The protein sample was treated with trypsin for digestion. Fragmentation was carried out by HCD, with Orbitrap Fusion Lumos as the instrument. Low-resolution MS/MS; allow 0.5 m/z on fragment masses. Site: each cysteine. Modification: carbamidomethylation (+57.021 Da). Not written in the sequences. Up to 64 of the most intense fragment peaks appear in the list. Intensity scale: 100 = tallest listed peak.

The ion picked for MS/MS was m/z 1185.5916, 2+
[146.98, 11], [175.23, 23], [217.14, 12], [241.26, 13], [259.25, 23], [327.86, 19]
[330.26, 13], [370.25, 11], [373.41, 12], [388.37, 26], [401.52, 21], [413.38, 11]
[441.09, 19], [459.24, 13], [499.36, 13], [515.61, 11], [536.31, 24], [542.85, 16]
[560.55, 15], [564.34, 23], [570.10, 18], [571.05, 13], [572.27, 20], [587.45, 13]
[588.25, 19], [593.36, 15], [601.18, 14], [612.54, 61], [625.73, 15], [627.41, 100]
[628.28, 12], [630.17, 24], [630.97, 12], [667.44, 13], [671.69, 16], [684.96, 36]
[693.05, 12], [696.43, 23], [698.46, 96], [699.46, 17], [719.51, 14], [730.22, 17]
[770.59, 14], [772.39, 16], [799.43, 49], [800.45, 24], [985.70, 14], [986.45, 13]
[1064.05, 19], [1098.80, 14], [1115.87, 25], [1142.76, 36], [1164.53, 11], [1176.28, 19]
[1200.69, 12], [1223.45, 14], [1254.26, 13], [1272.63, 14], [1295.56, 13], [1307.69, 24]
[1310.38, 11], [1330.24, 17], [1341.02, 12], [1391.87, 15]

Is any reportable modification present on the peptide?
No reportable modification.

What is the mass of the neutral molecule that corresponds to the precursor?
By the relation M = (m/z − 1.00728) × 2, M is 2369.169 Da.

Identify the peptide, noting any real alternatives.
  LSEEEPSEEELLWTAPELLR [0.99]

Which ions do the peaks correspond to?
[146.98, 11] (n/a), [175.23, 23] (y1), [217.14, 12] (n/a), [241.26, 13] (n/a), [259.25, 23] (n/a), [327.86, 19] (n/a)
[330.26, 13] (b3), [370.25, 11] (n/a), [373.41, 12] (n/a), [388.37, 26] (n/a), [401.52, 21] (y3), [413.38, 11] (n/a)
[441.09, 19] (b4-H2O), [459.24, 13] (b4), [499.36, 13] (n/a), [515.61, 11] (n/a), [536.31, 24] (n/a), [542.85, 16] (n/a)
[560.55, 15] (n/a), [564.34, 23] (n/a), [570.10, 18] (n/a), [571.05, 13] (n/a), [572.27, 20] (n/a), [587.45, 13] (n/a)
[588.25, 19] (b5), [593.36, 15] (n/a), [601.18, 14] (n/a), [612.54, 61] (n/a), [625.73, 15] (n/a), [627.41, 100] (y5)
[628.28, 12] (y5 iso1), [630.17, 24] (n/a), [630.97, 12] (n/a), [667.44, 13] (b6-H2O), [671.69, 16] (n/a), [684.96, 36] (n/a)
[693.05, 12] (n/a), [696.43, 23] (n/a), [698.46, 96] (y6), [699.46, 17] (y6 iso1), [719.51, 14] (n/a), [730.22, 17] (n/a)
[770.59, 14] (n/a), [772.39, 16] (b7), [799.43, 49] (y7), [800.45, 24] (y7 iso1), [985.70, 14] (y8), [986.45, 13] (n/a)
[1064.05, 19] (n/a), [1098.80, 14] (y9), [1115.87, 25] (n/a), [1142.76, 36] (n/a), [1164.53, 11] (n/a), [1176.28, 19] (n/a)
[1200.69, 12] (n/a), [1223.45, 14] (n/a), [1254.26, 13] (n/a), [1272.63, 14] (b11), [1295.56, 13] (n/a), [1307.69, 24] (n/a)
[1310.38, 11] (n/a), [1330.24, 17] (n/a), [1341.02, 12] (y11), [1391.87, 15] (n/a)

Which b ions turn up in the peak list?
b3, b4, b5, b7 and b11.

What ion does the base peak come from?
The peak at m/z 627.41 is assigned to y5, which represents the last 5 residues (PELLR), charge 1+.